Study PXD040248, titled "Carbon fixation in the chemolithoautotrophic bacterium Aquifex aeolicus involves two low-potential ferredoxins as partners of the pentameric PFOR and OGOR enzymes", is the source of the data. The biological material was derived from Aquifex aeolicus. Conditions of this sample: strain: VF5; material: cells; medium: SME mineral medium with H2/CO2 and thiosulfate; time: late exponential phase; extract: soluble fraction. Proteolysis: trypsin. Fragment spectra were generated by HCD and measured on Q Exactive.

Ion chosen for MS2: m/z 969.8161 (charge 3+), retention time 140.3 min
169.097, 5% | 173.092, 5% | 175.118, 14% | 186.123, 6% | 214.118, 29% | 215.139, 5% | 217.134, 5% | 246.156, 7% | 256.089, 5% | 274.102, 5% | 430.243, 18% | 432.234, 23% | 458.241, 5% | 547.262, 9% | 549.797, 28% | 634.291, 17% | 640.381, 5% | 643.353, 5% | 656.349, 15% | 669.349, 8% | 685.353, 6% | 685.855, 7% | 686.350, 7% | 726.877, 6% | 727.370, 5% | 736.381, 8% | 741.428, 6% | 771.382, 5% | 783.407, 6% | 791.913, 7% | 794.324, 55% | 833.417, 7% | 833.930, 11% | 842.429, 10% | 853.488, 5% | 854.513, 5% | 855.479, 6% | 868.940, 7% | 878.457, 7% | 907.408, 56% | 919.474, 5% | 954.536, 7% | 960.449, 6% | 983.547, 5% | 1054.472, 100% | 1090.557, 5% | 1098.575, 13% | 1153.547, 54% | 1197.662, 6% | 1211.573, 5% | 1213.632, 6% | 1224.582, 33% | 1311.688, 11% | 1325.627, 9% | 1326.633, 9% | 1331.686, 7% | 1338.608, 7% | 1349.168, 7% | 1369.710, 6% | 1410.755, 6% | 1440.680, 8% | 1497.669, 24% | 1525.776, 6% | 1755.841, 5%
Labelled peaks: 173.092: internal TA; 175.118: y1; 186.123: a2; 214.118: b2; 215.139: internal IT; 246.156: y2; 274.102: internal GDT; 430.243: a4; 432.234: y3; 458.241: b4; 547.262: y4; 634.291: y5; 640.381: internal PFGKPI; 643.353: b6; 656.349: b12++; 791.913: b15++; 794.324: y6; 833.417: b16-H2O++; 833.930: b16-NH3++; 842.429: b16++; 853.488: b8; 868.940: b17-H2O++; 907.408: y7; 954.536: b9; 1054.472: y8; 1153.547: y9; 1224.582: y10; 1311.688: b12; 1325.627: y11; 1326.633: y11 iso1; 1410.755: b13; 1497.669: y13
ID: VNPFGKPITIEDVGDTAVFLC[+57.0215]SDWAR
Assignment confidence: 0.99
Modified residues: carbamidomethylation on C21
Elemental formula: C131H199N33O40S
Calculated monoisotopic mass: 2906.4273 Da
Share of listed intensity explained: 72%
Source protein: Enoyl-[acyl-carrier-protein] reductase [NADH] FabI (fabI, O67505)
Taxon: Aquifex aeolicus
Observed mass: 2906.426 Da
Order not shown by the fragments: V1-N2, P3-F4, G5-K6, P7-I8, I10-D12, G14-D15